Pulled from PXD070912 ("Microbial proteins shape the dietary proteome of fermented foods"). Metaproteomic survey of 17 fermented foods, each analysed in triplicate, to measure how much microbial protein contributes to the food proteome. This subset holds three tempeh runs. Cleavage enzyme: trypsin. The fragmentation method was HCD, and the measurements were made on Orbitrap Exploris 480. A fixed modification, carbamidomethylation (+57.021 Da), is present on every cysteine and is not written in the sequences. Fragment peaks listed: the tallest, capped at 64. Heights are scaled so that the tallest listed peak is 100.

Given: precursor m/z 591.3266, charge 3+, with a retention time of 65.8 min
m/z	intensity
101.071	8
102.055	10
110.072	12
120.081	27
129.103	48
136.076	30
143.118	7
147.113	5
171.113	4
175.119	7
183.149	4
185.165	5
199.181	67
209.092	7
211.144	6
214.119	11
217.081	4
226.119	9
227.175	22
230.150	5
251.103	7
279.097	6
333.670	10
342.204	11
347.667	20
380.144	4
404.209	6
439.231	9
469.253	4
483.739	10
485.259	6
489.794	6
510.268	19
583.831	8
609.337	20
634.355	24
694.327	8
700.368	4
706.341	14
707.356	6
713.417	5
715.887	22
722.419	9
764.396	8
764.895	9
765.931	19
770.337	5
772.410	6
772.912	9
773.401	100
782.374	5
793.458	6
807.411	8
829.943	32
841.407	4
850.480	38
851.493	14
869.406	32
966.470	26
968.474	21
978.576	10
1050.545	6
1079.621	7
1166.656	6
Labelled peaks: 175.119 [y1+ +R]; 439.231 [y3+ +YT]; 510.268 [y4+ +A]; 609.337 [y5+ +V]; 722.419 [y6+ +I]; 793.458 [y7+ +A]; 850.480 [y8+ +G]; 978.576 [y9+ +K]; 489.794 [y9++]; 1079.621 [y10+ +T]; 1166.656 [y11+ +S]; 583.831 [y11++]; 634.355 [y12++ +T]; 715.887 [y13++ +Y]; 773.401 [y14++ +D]; 829.943 [y15++ +L]; 227.175 [b2+ +LL]; 342.204 [b3+ +D]; 1050.545 [b10+]; 764.396 [y14-H2O++]; 199.181 [a2+]; 143.118 [internal VA-CO]; 171.113 [internal VA]; 230.150 [internal TK]; 251.103 [internal DY-CO]; 279.097 [internal DY]; 380.144 [internal DYT]; 136.076 [imm. Y]; 764.895 [y14-H2O++ iso1]
Plausible peptides:
* LLDYTSTKGAIVAYTR	99%
Mods: none
Monoisotopic mass: 1770.9516 Da
Backbone bonds with an ion: 14 of 15
Measured neutral mass: 1770.958 Da